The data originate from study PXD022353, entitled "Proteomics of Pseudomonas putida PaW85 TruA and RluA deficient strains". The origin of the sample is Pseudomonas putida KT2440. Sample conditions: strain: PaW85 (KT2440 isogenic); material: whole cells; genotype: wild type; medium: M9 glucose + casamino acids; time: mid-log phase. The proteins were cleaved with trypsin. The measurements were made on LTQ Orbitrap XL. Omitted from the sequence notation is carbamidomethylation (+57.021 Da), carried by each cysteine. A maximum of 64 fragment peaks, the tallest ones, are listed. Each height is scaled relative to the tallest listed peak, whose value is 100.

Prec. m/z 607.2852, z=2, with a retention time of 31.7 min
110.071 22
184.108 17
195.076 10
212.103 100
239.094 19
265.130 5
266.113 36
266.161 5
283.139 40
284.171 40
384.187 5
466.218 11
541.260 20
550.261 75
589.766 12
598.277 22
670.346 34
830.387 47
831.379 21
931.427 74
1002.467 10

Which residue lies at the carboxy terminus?
Lysine [K].

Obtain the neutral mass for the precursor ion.
(m/z − 1.00728) × 2 = 1212.556 Da.

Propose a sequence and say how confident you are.
NPATCGSIEHK
Confidence: 99%

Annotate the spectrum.
110.071	immonium H
184.108	a2+
195.076	b2-NH3+
212.103	b2+
265.130	b3-H2O+
266.113	b3-NH3+
266.161	y2-H2O+
283.139	b3+
284.171	y2+
384.187	b4+
466.218	y8++
541.260	y10-H2O++
550.261	y10++
598.277	p-H2O++
670.346	y6+
830.387	y7+
931.427	y8+
1002.467	y9+

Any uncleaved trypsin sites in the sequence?
No.